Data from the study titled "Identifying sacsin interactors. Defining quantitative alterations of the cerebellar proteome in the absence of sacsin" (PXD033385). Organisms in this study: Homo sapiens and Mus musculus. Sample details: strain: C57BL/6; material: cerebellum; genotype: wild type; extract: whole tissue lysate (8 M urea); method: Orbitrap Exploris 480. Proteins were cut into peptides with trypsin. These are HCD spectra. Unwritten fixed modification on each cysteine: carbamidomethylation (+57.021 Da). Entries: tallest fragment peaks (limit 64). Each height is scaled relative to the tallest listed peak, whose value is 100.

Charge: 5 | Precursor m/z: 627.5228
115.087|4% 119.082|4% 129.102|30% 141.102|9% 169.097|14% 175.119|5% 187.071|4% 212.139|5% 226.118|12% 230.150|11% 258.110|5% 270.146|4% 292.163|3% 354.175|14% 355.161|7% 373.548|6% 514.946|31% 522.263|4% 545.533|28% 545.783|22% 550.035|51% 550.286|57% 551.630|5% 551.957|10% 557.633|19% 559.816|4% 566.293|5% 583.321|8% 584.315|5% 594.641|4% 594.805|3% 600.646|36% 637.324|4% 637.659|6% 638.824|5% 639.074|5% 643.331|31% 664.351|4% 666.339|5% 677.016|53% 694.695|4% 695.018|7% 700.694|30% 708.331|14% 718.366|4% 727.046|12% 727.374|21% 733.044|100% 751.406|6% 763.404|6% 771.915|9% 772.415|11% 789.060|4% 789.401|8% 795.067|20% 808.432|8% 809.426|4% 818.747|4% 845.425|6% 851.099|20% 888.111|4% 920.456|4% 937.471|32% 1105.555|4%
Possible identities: {"TKPQQPAGEPATQEQPTPESRHPARAPAR": "very high"}
Modified residues: none
Molecular formula: C132H213N45O44
Error: -1.2 ppm
Bond coverage: 14 of 28
Protein match: Rabphilin-3A (Rph3a, P47708)
Taxon: Mus musculus
Precursor neutral mass: 3132.578 Da
Stretches of unproven order: T1-K2, P3-Q5, P16-E19, S20-A28
Identified fragments:
m/z 141.102: internal PA-CO
m/z 169.097: internal PA
m/z 175.119: y1
m/z 187.071: internal GE
m/z 212.139: b2-H2O
m/z 226.118: internal PQ
m/z 230.150: b2
m/z 258.110: internal QE
m/z 270.146: internal PAT
m/z 292.163: b5^2+
m/z 354.175: internal PQQ
m/z 355.161: internal EQP
m/z 373.548: y10^3+
m/z 514.946: y14^3+
m/z 522.263: internal PQQPA
m/z 557.633: y15^3+
m/z 559.816: y10^2+
m/z 566.293: b5-NH3
m/z 583.321: b5
m/z 594.805: b12-H2O^2+
m/z 600.646: y16^3+
m/z 643.331: y17^3+
m/z 664.351: y12-NH3^2+
m/z 677.016: y18^3+
m/z 700.694: y19^3+
m/z 733.044: y20^3+
m/z 751.406: b7
m/z 763.404: y14-NH3^2+
m/z 771.915: y14^2+
m/z 772.415: y14^2+ isotope
m/z 795.067: y22^3+
m/z 808.432: b8
m/z 818.747: y23^3+
m/z 851.099: y24^3+
m/z 920.456: b9-NH3
m/z 937.471: b9
m/z 1105.555: b11